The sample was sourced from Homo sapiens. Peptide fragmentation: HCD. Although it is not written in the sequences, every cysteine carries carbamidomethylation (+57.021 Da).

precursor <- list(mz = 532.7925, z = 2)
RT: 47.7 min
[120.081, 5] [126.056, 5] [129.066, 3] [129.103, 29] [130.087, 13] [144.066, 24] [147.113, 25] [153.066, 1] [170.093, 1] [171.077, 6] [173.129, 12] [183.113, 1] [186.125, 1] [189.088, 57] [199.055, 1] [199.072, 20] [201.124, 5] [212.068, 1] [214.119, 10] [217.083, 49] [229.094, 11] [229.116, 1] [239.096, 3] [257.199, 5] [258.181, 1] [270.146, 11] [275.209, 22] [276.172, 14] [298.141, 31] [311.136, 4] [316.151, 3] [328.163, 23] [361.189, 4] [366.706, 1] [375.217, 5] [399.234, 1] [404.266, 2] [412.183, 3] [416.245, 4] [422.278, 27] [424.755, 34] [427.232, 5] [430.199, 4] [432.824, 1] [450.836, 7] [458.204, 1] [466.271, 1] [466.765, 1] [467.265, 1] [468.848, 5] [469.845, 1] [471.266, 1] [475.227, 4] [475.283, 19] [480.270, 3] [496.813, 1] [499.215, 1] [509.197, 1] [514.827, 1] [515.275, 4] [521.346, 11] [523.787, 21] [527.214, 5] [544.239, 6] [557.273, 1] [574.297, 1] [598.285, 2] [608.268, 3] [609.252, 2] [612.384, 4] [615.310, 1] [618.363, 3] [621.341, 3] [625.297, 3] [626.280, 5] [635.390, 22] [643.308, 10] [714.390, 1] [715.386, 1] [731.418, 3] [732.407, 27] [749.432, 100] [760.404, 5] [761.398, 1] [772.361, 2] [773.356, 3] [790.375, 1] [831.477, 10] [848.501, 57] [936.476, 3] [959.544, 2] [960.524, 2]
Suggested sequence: DTVNNVFKK (confidence 99%)
Chemical formula: C47H77N13O15 | Mass error: +4.0 ppm
Assigned peaks: immonium F (120.081); y1-18 (129.103); y1-17 (130.087); y1 (147.113); internal TV-28 (173.129); internal TV-18 (183.113); internal VN-28 (186.125); a2 (189.088); b2-18 (199.072); internal TV (201.124); internal VN (214.119); b2 (217.083); internal NN (229.094); y2-18 (257.199); y2-17 (258.181); y2 (275.209); internal FK (276.172); b3-18 (298.141); b3 (316.151); internal VNN (328.163); internal NVF (361.189); y6-17(2+) (366.706); y6(2+) (375.217); y3-18 (404.266); b4-18 (412.183); y7-17(2+) (416.245); y3 (422.278); y7(2+) (424.755); internal VNNV (427.232); b4 (430.199); y8-18(2+) (466.271); y8-17(2+) (466.765); y8(2+) (475.283); y4 (521.346); precursor-18(2+) (523.787); b5-17 (527.214); b5 (544.239); a6 (615.310); y5-17 (618.363); b6-18 (625.297); b6-17 (626.280); y5 (635.390); b6 (643.308); y6-17 (732.407); y6 (749.432); b7-18 (772.361); b7-17 (773.356); b7 (790.375); y7-17 (831.477); y7 (848.501)